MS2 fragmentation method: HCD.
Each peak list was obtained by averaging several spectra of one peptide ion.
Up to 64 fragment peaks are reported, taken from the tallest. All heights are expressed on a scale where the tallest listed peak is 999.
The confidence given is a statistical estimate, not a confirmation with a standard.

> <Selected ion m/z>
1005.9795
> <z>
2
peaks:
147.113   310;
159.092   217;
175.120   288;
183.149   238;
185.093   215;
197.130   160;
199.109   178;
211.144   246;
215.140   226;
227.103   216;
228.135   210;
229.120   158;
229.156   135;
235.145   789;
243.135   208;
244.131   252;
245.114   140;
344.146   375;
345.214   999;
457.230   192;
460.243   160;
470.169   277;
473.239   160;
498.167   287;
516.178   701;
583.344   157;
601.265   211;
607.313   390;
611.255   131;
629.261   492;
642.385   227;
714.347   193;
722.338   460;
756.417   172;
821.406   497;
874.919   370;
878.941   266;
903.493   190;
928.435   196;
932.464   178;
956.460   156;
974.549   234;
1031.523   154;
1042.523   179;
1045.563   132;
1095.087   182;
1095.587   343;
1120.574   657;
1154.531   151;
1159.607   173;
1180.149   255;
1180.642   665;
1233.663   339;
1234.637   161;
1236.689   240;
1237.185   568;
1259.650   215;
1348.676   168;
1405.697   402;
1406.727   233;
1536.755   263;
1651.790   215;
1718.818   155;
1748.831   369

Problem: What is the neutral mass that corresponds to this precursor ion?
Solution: With 1.00728 as the proton mass, (m/z − 1.00728) × 2 = 2009.944 Da.

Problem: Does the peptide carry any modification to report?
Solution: No, none to report.

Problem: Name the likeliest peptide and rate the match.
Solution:
1. YVPDMGDLIWVDFDPTK [confident]

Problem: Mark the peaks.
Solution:
| m/z | ion |
|---|---|
| 345.214 | y3 |
| 235.145 | a2 |
| 516.178 | internal PDMGD |
| 1120.574 | y9 |
| 821.406 | y7 |
| 629.261 | internal PDMGDL |
| 722.338 | y6 |
| 1405.697 | y12 |
| 607.313 | y5 |
| 874.919 | y15++ |
| 1748.831 | y15 |
| 1233.663 | y10 |
| 147.113 | y1 |
| 1536.755 | y13 |
| 159.092 | imm. W |
| 1651.790 | y14 |
| 1348.676 | y11 |
| 460.243 | y4 |

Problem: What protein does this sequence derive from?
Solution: Endoribonuclease toxin MazF (mazF, P0AE70), residues 5 to 21.